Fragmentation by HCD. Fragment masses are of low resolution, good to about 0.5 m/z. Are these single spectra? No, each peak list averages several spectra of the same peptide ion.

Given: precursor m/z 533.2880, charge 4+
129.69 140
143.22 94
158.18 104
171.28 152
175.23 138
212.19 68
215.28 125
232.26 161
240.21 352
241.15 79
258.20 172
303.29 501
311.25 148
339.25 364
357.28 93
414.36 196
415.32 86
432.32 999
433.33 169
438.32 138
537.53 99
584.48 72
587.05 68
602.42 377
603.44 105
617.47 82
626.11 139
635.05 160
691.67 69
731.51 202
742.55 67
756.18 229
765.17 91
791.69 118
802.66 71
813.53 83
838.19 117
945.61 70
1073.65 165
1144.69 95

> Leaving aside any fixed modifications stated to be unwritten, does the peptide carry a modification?
Modifications to report: none.

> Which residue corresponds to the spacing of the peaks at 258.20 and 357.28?
The gap comes to 99.08. The residue that fits is valine (V), residue mass 99.07.

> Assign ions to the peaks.
- 432.32: y4
- 303.29: y3
- 602.42: y6
- 339.25: b3-H2O
- 240.21: b2-H2O
- 756.18: b14-H2O^2
- 731.51: y7
- 258.20: b2
- 433.33: y4 isotope
- 232.26: y2
- 635.05: b12-H2O^2
- 129.69: b2^2
- 175.23: y1
- 438.32: b4-H2O
- 215.28: y2-NH3
- 791.69: b15-H2O^2
- 838.19: y16^2
- 603.44: y6 isotope
- 158.18: y1-NH3
- 357.28: b3
- 765.17: b14^2 or y14-H2O^2
- 802.66: y15^2
- 945.61: y9
- 691.67: b13-H2O^2

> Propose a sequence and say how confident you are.
EQVVAGTLHHLTLEAVEAGR (0.99)

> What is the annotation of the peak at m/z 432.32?
mz=432.32; ion=y4; description=the last 4 residues (EAGR), charge 1+

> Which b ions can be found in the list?
b2 and b3.

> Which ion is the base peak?
The peak at m/z 432.32 is y4: the last 4 residues (EAGR), charge 1+.